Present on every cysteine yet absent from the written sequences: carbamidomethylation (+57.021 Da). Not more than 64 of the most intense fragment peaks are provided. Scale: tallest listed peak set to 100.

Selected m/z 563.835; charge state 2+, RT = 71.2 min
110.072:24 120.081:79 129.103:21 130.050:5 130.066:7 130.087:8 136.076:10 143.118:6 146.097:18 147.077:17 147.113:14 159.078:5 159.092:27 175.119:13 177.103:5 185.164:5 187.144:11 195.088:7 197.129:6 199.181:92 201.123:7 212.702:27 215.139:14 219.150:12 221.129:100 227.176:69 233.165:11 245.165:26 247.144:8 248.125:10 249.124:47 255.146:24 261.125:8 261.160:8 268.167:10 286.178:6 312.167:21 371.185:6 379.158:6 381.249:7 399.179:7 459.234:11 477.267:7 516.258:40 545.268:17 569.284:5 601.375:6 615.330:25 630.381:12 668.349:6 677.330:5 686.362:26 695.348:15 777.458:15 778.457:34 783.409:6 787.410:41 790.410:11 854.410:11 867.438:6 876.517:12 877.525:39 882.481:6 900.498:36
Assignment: LLLTAVGFGHV, 99%
Mods: none
Calculated monoisotopic mass: 1125.6546 Da
Backbone bonds with an ion: 8 of 10
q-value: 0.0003
Organism: Danio rerio
Neutral mass: 1125.655 Da
Cleavage: one end was not made by the enzyme
Interpreted peaks: 255.146 (y2 +HV), 312.167 (y3 +G), 459.234 (y4 +F), 516.258 (y5 +G), 615.330 (y6 +V), 686.362 (y7 +A), 787.410 (y8 +T), 900.498 (y9 +L), 227.176 (b2 +LL), 882.481 (y9-H2O), 199.181 (a2), 187.144 (internal-LT-CO), 195.088 (internal-GH), 197.129 (internal-LT-H2O), 215.139 (internal-LT), 268.167 (internal-LTA-H2O), 286.178 (internal-LTA), 399.179 (internal-GFGH), 110.072 (imm(H)), 120.081 (imm(F))

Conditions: Sample species: Danio rerio. Recorded for this sample: material: gastrointestinal tract. Proteolytic enzyme: trypsin. The instrument in this experiment was Q Exactive HF; ions were fragmented by HCD.